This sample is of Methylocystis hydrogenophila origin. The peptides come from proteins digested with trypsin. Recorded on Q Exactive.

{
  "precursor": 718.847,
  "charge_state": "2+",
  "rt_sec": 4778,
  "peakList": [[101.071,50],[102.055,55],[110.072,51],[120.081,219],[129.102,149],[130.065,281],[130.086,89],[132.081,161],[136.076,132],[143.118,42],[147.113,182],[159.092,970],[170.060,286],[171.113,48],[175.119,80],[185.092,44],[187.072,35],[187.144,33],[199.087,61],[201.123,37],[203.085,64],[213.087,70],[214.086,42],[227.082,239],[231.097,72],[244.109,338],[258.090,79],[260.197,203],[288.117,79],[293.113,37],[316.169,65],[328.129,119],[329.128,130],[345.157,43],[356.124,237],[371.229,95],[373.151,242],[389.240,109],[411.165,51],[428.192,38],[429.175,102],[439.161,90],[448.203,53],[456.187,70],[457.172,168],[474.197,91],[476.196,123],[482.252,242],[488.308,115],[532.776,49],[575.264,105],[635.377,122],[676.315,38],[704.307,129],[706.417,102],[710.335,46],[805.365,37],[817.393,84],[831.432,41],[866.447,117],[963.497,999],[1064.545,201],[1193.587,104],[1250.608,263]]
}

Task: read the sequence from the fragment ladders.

The precursor, m/z 718.847 with charge state 2+, has neutral mass 1435.679 Da.

Start at 19.018 (water plus a proton) and follow the y series from the C-terminus:
y1 147.113: +128.095 = K
y2 260.197: +113.084 = L/I
y3 389.240: +129.043 = E
y4 488.308: +99.068 = V
y5 635.377: +147.069 = F
y6 706.417: +71.040 = A
y7 866.447: +160.030 = C(+57.02)
y8 963.497: +97.050 = P
y9 1064.545: +101.048 = T
y10 1193.587: +129.042 = E
y11 1250.608: +57.021 = G
Remaining mass between the last y ion and MH+: 186.08 = W

We read the b series from the N-terminus, starting from a proton (1.007):
b2 244.109: +243.102 = possibly D + Q, or E + N, or G + W
b3 373.151: +129.042 = E
b4 474.197: +101.046 = T

Matched peptide: WGETPC(+57.02)AFVELK. Calculated mass: 1435.681 Da. The mass differences alone cannot distinguish L from I.

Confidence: very strong, 99%
Peak identities: E immonium (102.055) | F immonium (120.081) | y1-H2O (129.102) | y1-NH3 (130.086) | y1 (147.113) | W immonium (159.092) | int(GE) (187.072) | int(ET-H2O) (213.087) | int(ET) (231.097) | b2 (244.109) | int(PC(+57.02)) (258.090) | y2 (260.197) | int(GET) (288.117) | int(PC(+57.02)A) (329.128) | a3 (345.157) | y3-H2O (371.229) | b3 (373.151) | y3 (389.240) | b4-H2O (456.187) | b4 (474.197) | int(PC(+57.02)AF) (476.196) | y8 2+ (482.252) | y4 (488.308) | y9 2+ (532.776) | int(PC(+57.02)AFV) (575.264) | y5 (635.377) | int(PC(+57.02)AFVE) (704.307) | y6 (706.417) | parent-NH3 2+ (710.335) | y7 (866.447) | y8 (963.497) | y9 (1064.545) | y10 (1193.587) | y11 (1250.608)